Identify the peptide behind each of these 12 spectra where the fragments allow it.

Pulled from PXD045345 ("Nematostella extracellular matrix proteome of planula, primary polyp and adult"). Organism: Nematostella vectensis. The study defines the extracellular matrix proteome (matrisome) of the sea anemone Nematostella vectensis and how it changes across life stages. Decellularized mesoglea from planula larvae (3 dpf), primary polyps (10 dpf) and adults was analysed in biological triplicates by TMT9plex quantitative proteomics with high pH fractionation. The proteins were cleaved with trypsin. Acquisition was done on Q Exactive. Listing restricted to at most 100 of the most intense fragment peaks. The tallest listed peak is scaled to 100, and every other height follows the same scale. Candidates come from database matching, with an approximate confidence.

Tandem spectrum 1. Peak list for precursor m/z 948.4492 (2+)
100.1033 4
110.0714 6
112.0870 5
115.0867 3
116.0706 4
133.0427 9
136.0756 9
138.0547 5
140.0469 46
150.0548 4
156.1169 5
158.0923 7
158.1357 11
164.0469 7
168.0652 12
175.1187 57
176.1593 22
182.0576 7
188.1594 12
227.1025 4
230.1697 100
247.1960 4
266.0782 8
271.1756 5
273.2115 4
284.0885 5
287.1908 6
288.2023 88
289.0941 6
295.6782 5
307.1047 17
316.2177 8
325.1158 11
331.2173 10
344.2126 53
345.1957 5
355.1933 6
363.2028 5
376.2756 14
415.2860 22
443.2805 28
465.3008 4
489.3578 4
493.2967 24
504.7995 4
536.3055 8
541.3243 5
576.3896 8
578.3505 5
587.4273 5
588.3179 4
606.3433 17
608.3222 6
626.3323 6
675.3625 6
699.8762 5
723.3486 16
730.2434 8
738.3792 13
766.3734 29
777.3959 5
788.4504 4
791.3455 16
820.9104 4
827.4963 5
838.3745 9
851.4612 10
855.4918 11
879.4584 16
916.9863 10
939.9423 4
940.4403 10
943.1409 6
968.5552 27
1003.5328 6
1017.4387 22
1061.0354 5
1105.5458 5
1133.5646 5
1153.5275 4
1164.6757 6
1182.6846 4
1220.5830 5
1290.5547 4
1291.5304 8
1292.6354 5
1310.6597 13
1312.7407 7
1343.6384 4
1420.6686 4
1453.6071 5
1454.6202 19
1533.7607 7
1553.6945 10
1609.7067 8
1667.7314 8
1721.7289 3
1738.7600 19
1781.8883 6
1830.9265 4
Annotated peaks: {"imm(R-NH3)": 112.09, "imm(C(cam))": 133.04, "imm(Y)": 136.08, "y1-NH3": 158.09, "y1": 175.12, "cleaved tag": 230.17, "y2-NH3": 271.18, "y2": 288.20, "a1": 316.22, "b1": 344.21, "a2": 415.29, "b2": 443.28, "a3": 578.35, "b3": 606.34, "a4": 738.38, "b4": 766.37, "y7": 791.35, "a5": 851.46, "b5": 879.46, "precursor-NH3²⁺": 939.94, "y9": 1017.44, "b7": 1105.55, "y11": 1290.55, "y12": 1453.61}
Proposed peptide: (tmt)-NVYC(cam)LPEGGNC(cam)DLR, likely, 80%

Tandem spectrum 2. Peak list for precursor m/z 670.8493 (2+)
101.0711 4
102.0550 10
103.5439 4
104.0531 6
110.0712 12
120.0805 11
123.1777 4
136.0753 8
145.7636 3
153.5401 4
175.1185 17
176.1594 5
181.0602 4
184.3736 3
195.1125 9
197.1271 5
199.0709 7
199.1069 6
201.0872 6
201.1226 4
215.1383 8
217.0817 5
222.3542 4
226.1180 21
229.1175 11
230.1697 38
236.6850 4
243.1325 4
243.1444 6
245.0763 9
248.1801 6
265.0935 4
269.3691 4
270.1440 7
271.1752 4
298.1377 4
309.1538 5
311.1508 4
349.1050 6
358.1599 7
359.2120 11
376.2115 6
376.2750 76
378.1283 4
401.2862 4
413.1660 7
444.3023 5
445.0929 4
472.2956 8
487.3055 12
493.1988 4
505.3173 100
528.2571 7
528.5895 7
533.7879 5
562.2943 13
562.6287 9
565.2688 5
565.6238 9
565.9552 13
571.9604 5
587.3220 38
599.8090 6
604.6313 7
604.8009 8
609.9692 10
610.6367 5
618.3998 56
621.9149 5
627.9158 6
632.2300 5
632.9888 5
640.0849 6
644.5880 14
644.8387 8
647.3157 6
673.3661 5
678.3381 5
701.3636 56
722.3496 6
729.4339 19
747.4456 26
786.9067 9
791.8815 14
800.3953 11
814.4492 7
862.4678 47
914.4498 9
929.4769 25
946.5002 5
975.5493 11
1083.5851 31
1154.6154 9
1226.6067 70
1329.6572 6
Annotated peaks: no assignments
Proposed peptide: none found

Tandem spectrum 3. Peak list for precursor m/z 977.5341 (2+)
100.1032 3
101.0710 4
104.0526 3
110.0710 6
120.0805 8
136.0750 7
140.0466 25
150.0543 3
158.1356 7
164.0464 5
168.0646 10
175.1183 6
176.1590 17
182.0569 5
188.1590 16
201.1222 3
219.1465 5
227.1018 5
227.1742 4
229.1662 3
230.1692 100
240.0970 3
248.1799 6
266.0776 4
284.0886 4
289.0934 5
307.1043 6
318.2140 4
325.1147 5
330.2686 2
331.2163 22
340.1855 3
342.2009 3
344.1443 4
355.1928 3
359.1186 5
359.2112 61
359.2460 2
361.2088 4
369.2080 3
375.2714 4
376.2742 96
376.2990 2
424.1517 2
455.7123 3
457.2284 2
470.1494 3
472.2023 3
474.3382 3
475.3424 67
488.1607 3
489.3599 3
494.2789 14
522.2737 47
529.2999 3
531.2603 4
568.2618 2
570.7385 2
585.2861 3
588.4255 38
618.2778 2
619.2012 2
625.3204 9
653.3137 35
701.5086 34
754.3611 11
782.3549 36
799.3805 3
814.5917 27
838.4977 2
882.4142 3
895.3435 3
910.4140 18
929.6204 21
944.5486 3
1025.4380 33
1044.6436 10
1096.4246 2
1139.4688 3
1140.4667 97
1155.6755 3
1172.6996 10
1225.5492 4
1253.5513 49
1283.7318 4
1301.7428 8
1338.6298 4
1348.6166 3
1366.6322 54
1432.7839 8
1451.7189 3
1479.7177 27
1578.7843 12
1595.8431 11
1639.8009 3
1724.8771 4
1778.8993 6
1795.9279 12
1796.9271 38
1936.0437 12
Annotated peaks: {"imm(Q)": 101.07, "imm(M)": 104.05, "imm(Y)": 136.08, "internal IL": 227.17, "cleaved tag": 230.17, "a1": 331.22, "internal DIL": 342.20, "internal DDI": 344.14, "internal QDD": 359.12, "b1": 359.21, "y1-NH3": 359.25, "y1": 376.27, "internal YME": 424.15, "internal DDIL": 457.23, "internal QDDI": 472.20, "y2": 475.34, "internal EQDD": 488.16, "a2": 494.28, "b2": 522.27, "y3": 588.43, "a3": 625.32, "b3": 653.31, "y4": 701.51, "a4": 754.36, "b4": 782.35, "y5": 814.59, "a5": 882.41, "b5": 910.41, "y6": 929.62, "b6": 1025.44, "y7": 1044.64, "b7": 1140.47, "y8-NH3": 1155.68, "y8": 1172.70, "a8": 1225.55, "b8": 1253.55, "y9-H2O": 1283.73, "y9": 1301.74, "a9": 1338.63, "b9-H2O": 1348.62, "b9": 1366.63, "y10": 1432.78, "a10": 1451.72, "b10": 1479.72, "b11": 1578.78, "y11": 1595.84}
Proposed peptide: (tmt)-EYMEQDDILIVK(tmt), near certain, 99%
Mass error: +0.1 ppm | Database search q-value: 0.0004

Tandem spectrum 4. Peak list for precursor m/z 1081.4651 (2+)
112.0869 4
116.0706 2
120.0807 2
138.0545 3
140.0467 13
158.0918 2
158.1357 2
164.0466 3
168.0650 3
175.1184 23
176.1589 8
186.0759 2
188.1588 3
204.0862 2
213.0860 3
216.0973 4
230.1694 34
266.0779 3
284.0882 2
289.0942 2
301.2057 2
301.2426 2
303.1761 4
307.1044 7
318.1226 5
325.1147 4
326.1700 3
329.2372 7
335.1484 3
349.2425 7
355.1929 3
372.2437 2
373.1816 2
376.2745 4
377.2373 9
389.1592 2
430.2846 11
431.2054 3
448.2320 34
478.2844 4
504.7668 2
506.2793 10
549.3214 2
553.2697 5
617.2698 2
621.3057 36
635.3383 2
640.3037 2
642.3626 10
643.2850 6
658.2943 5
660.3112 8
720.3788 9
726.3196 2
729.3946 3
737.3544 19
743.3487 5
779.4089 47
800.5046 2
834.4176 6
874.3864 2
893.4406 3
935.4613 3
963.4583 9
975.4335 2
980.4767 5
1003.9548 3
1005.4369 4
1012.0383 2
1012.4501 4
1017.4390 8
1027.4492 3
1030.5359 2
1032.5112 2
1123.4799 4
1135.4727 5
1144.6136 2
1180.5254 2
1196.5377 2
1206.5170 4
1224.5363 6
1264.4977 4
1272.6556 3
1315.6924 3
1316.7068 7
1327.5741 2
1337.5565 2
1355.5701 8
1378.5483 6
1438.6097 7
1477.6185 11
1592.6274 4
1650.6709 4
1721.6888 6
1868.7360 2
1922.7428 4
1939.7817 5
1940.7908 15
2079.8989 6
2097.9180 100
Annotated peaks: {"imm(R-NH3)": 112.09, "imm(F)": 120.08, "y1-NH3": 158.09, "y1": 175.12, "cleaved tag": 230.17, "y2-NH3": 318.12, "internal PDL": 326.17, "y2": 335.15, "a1": 349.24, "b1": 377.24, "y3-NH3": 431.21, "y3": 448.23, "a2": 478.28, "b2": 506.28, "b3": 621.31, "y5-NH3": 643.29, "y5": 660.31, "b4": 720.38, "y6-CH4SO": 743.35, "b5": 834.42, "y7-CH4SO": 874.39, "a6": 935.46, "b6": 963.46, "y8-CH4SO": 975.43, "b7": 1123.48, "y9-CH4SO": 1135.47, "a8": 1196.54, "b8-H2O": 1206.52, "b8": 1224.54, "a9": 1327.57, "b9-H2O": 1337.56, "b9": 1355.57, "y11-CH4SO": 1378.55, "b10-CH4SO": 1438.61, "y12-CH4SO": 1477.62, "y14-CH4SO": 1721.69}
Proposed peptide: (tmt)-FEDVNEC(cam)TMM(ox)PDLC(cam)R, very likely, 95%
Mass error: +0.2 ppm | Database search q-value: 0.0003

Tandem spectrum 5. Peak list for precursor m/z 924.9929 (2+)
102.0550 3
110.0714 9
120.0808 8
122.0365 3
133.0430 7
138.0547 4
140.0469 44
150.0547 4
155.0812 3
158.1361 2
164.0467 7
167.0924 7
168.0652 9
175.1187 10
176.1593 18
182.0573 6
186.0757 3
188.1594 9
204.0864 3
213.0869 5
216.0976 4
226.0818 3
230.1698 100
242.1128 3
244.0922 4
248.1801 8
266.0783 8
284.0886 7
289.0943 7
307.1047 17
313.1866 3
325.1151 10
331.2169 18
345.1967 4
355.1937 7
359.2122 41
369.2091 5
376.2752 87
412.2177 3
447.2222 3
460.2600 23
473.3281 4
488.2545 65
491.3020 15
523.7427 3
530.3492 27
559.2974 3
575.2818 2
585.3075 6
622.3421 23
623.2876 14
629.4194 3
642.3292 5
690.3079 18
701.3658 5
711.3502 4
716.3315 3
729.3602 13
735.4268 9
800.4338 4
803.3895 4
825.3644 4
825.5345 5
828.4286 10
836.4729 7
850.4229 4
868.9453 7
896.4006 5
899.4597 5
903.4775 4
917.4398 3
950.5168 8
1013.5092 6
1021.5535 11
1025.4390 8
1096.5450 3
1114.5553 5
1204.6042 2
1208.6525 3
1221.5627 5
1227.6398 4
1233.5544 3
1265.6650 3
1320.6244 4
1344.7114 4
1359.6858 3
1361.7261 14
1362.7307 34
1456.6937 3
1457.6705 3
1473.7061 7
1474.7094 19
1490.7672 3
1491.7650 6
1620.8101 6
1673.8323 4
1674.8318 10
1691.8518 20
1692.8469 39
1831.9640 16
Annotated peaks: {"imm(E)": 102.06, "cleaved tag": 230.17, "internal PGS": 242.11, "a1": 331.22, "b1": 359.21, "y1": 376.28, "internal PGSVA": 412.22, "a2": 460.26, "b2": 488.25, "y2": 491.30, "b3": 585.31, "y3": 622.34, "b4": 642.33, "a5": 701.37, "b5-H2O": 711.35, "b5": 729.36, "y4": 735.43, "a6": 800.43, "b6": 828.43, "y5": 836.47, "b7": 899.46, "y6": 950.52, "b8": 1013.51, "y7": 1021.55, "b9-H2O": 1096.55, "b9": 1114.56, "b10": 1227.64, "y11-NH3": 1344.71, "y11": 1361.73, "b12": 1473.71, "y12": 1490.77}
Proposed peptide: (tmt)-EEPGSVANTIMDK(tmt), near certain, 99%
Mass error: +0.4 ppm | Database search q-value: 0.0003

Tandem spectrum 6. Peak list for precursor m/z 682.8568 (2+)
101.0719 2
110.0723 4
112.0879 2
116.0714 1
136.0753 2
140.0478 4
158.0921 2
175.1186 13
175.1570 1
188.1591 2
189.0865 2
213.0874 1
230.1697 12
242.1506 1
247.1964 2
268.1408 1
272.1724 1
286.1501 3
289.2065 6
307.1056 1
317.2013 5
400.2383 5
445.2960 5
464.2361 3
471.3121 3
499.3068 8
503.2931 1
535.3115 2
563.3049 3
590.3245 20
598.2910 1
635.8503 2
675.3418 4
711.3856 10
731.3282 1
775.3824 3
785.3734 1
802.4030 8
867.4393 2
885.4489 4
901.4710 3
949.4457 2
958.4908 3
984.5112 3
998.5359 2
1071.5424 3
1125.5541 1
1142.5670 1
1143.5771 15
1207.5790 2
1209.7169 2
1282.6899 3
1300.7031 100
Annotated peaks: {"imm(Q)": 101.07, "imm(R-NH3)": 112.09, "y1-NH3": 158.09, "y1": 175.12, "cleaved tag": 230.17, "y2-NH3": 286.15, "a1": 289.21, "b1": 317.20, "b2-CH4SO": 400.24, "b2": 464.24, "b3-CH4SO": 499.31, "y4": 503.29, "a3": 535.31, "b3": 563.30, "y5": 590.32, "b5-CH4SO": 711.39, "b5": 775.38, "y7-NH3": 785.37, "y7": 802.40, "b7-CH4SO": 885.45, "y8": 901.47, "b7": 949.45, "y9-CH4SO": 984.51, "b8-CH4SO": 998.54}
Proposed peptide: (tmt)-SM(ox)VPDSSLQR, near certain, 99%
Mass error: +1.6 ppm | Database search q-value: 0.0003

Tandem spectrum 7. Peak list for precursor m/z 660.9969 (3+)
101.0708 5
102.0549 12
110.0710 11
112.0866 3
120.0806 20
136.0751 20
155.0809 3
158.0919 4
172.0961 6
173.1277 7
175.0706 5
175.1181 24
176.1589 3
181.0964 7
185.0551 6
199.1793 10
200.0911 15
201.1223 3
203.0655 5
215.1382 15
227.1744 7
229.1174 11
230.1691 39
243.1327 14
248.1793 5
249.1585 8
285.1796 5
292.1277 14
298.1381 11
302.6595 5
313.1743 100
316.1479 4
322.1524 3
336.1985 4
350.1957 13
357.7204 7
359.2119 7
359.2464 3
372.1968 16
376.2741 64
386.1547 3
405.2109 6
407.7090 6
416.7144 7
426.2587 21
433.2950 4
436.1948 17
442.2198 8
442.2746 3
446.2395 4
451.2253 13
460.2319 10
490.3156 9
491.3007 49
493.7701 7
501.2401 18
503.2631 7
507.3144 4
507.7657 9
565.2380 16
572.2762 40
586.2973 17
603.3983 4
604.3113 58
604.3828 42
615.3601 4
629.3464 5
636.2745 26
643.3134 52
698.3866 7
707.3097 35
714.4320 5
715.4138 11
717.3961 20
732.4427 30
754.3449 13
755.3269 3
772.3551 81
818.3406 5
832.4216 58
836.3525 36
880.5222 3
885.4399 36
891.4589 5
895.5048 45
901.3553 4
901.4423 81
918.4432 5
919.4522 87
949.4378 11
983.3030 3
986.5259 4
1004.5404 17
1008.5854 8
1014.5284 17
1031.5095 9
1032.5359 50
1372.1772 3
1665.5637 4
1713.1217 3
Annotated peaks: {"imm(E)": 102.05, "imm(R-NH3)": 112.09, "y1-NH3": 158.09, "y1": 175.12, "cleaved tag": 230.17, "internal LDS-H2O": 298.14, "internal LDS": 316.15, "y2": 322.15, "b1": 359.21, "y3-CH4SO": 372.20, "y3": 436.19, "b2": 446.24, "y4-CH4SO": 501.24, "b3": 503.26, "y4": 565.24, "y5-CH4SO": 572.28, "b4-H2O": 586.30, "b4": 604.31, "y5": 636.27, "y6-CH4SO": 643.31, "y6": 707.31, "b5": 717.40, "y7-CH4SO": 772.36, "y7-H2O": 818.34, "b6": 832.42, "y7": 836.35, "y8-CH4SO": 885.44, "a7": 891.46, "b7-H2O": 901.44, "b7": 919.45, "y8": 949.44, "a8": 1004.54, "b8-H2O": 1014.53, "b8": 1032.54}
Proposed peptide: (tmt)-ESGTLDSLIEAAENM(ox)R, near certain, 99%
Mass error: +0.8 ppm | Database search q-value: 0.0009

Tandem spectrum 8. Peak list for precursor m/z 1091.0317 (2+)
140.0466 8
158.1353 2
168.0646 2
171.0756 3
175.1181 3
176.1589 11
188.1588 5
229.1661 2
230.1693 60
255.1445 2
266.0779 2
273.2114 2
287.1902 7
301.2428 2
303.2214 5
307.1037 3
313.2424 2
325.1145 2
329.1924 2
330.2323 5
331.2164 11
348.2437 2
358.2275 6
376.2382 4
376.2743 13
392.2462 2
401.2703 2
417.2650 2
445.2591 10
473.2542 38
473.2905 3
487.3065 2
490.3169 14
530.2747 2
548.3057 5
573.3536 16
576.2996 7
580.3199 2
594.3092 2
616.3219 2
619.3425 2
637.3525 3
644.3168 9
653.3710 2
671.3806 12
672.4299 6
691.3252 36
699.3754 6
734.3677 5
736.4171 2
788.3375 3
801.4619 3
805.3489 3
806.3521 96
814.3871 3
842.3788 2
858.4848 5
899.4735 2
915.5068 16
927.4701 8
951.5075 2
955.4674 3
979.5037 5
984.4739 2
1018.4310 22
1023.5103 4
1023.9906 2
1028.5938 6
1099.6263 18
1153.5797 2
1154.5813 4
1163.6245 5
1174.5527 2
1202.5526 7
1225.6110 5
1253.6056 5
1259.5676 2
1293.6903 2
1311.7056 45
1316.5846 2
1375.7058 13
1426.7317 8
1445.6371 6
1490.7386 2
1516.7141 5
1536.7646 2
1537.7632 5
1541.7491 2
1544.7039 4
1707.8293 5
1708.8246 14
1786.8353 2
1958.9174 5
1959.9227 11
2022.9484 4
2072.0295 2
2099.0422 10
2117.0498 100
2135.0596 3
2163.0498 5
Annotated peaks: {"cleaved tag": 230.17, "a1": 303.22, "b1": 331.22, "y1": 376.27, "a2": 417.27, "b2": 445.26, "y2-NH3": 473.29, "y2": 490.32, "a3": 548.31, "y3-CH4SO": 573.35, "b3": 576.30, "y3-H2O": 619.34, "y3": 637.35, "b4": 691.33, "y4": 736.42, "b5-H2O": 788.34, "y5-CH4SO": 801.46, "b5": 806.35, "y6-CH4SO": 858.48, "y7-CH4SO": 915.51, "y7": 979.50, "b7": 1018.43, "y8-CH4SO": 1028.59, "y9-CH4SO": 1099.63, "y9": 1163.62, "a9": 1174.55, "b9": 1202.55, "b10": 1259.57, "y11-CH4SO": 1311.71, "b11": 1316.58, "y11": 1375.71, "y12-CH4SO": 1426.73, "b12": 1445.64, "y12": 1490.74, "a13": 1516.71, "y13-CH4SO": 1541.75, "b13": 1544.70, "y15-CH4SO": 1786.84}
Proposed peptide: (tmt)-TNMDDPDALGGEVM(ox)NK(tmt), near certain, 99%
Mass error: -0.3 ppm | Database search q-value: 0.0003

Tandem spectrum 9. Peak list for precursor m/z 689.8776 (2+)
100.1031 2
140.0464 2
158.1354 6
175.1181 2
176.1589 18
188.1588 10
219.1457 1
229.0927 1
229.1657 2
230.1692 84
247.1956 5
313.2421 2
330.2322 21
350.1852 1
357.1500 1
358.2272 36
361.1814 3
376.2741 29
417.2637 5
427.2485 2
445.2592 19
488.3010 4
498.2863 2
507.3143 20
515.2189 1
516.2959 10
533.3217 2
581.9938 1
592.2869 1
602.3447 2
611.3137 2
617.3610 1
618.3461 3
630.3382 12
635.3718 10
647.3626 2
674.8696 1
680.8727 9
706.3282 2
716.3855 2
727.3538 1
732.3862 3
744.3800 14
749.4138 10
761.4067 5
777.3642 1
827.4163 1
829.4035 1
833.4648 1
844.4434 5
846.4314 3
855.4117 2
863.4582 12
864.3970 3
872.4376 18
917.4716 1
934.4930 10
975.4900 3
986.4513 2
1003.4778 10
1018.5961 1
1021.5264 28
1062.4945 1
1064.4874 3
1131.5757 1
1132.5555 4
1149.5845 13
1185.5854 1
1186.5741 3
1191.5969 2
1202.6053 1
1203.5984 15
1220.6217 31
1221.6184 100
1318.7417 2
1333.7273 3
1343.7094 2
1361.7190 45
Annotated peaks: {"internal NN": 229.09, "cleaved tag": 230.17, "a1": 330.23, "internal NNQ": 357.15, "b1": 358.23, "y1": 376.27, "a2": 417.26, "b2-H2O": 427.25, "b2": 445.26, "a3": 488.30, "b3-H2O": 498.29, "y2": 507.31, "b3": 516.30, "a4": 602.34, "y3-H2O": 617.36, "y3-NH3": 618.35, "b4": 630.34, "y3": 635.37, "precursor-H2O²⁺": 680.87, "a5": 716.39, "b5-NH3": 727.35, "y4-NH3": 732.39, "b5": 744.38, "y4": 749.41, "a6": 844.44, "y5-NH3": 846.43, "b6-NH3": 855.41, "y5": 863.46, "b6": 872.44, "y6-NH3": 917.47, "y6": 934.49, "a7": 975.49, "b7-NH3": 986.45, "b7": 1003.48, "y7": 1021.53}
Proposed peptide: (tmt)-QSANNQMK(tmt), near certain, 99%
Mass error: -2.5 ppm | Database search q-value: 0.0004

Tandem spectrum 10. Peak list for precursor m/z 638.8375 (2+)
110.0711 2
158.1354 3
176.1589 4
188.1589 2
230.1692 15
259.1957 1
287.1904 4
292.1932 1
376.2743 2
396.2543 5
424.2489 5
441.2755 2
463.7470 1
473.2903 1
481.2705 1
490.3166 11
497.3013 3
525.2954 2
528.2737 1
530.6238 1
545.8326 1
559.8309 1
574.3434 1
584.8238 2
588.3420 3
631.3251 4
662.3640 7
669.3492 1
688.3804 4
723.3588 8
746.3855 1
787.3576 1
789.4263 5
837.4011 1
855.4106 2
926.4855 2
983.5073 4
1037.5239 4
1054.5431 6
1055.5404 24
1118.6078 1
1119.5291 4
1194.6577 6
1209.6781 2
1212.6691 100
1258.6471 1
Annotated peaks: {"imm(H)": 110.07, "cleaved tag": 230.17, "a1": 259.20, "b1": 287.19, "y1": 376.27, "a2": 396.25, "b2": 424.25, "y2-NH3": 473.29, "y2": 490.32, "a3": 497.30, "b3": 525.30, "y4-CH4SO": 688.38, "b5-CH4SO": 723.36, "b5": 787.36, "y5-CH4SO": 789.43, "b6-CH4SO": 837.40, "y6-CH4SO": 926.49}
Proposed peptide: (tmt)-GHTM(ox)DNK(tmt), very likely, 90%
Mass error: -3.3 ppm | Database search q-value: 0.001

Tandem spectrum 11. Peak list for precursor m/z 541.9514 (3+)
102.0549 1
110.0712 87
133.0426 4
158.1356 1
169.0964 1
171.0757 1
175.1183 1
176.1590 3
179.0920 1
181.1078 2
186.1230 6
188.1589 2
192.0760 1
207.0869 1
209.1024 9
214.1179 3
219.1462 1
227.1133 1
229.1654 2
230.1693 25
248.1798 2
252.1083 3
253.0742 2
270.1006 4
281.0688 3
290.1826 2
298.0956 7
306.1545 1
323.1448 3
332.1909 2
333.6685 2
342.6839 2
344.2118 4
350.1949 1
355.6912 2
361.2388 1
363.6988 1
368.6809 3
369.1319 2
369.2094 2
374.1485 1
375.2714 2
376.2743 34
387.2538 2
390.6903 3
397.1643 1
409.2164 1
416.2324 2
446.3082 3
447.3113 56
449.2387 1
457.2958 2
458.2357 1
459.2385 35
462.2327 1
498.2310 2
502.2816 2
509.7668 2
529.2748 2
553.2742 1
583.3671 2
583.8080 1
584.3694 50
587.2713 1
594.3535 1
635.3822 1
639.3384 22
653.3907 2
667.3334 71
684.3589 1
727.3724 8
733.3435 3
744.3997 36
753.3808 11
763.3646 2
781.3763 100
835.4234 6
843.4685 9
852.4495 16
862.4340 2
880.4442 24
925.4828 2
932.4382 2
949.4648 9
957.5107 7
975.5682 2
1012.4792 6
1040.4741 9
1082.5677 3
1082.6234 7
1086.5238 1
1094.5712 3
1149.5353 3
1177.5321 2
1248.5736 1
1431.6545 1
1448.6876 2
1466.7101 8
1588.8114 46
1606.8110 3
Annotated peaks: {"imm(H)": 110.07, "imm(C(cam))": 133.04, "internal AH-CO": 181.11, "internal NV-CO": 186.12, "internal AH": 209.10, "internal NV": 214.12, "cleaved tag": 230.17, "internal HN": 252.11, "internal C(cam)H-CO": 270.10, "internal C(cam)H": 298.10, "internal AHN": 323.14, "b1": 344.21, "internal C(cam)HA": 369.13, "internal NVC(cam)": 374.15, "y1": 376.27, "internal VC(cam)H": 397.16, "y2": 447.31, "b2": 459.24, "a3": 502.28, "y3": 584.37, "a4": 639.34, "b4": 667.33, "y4-NH3": 727.37, "y4": 744.40, "a5": 753.38, "b5-H2O": 763.36, "b5": 781.38, "y5": 843.47, "a6": 852.45, "b6-H2O": 862.43, "b6": 880.44, "y6": 957.51, "a7": 1012.48, "b7": 1040.47, "y7": 1094.57, "a8": 1149.54, "b8": 1177.53, "b9": 1248.57}
Proposed peptide: (tmt)-NDAHNVC(cam)HAK(tmt), near certain, 99%
Mass error: -1.8 ppm | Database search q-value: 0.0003

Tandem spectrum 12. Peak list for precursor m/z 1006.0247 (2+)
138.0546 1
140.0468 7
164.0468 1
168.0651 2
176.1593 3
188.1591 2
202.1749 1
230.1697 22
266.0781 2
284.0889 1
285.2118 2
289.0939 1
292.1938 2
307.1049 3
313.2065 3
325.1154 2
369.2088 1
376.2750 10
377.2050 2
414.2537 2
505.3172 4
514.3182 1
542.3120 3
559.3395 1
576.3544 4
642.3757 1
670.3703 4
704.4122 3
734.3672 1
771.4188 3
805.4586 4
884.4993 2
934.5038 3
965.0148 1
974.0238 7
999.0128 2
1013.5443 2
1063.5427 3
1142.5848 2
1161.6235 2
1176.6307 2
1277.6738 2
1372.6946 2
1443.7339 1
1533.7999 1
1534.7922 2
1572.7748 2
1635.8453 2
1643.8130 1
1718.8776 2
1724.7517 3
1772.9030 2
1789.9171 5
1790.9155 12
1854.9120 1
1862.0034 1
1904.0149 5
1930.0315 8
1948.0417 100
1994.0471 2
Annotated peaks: {"cleaved tag": 230.17, "y1": 376.28, "b1": 377.21, "b2-CH4SO": 414.25, "y2": 505.32, "b3-CH4SO": 542.31, "y3": 576.35, "b4-CH4SO": 670.37, "y4": 704.41, "b4": 734.37, "b5-CH4SO": 771.42, "y5": 805.46, "b6-CH4SO": 884.50, "y6": 934.50, "precursor-CH4SO²⁺": 974.02, "b7-CH4SO": 1013.54, "y7": 1063.54, "b8-CH4SO": 1142.58, "y8": 1176.63, "y9": 1277.67, "y11": 1533.80}
Proposed peptide: (tmt)-M(ox)TQQTLEETQAEK(tmt), very likely, 90%
Mass error: +0.2 ppm | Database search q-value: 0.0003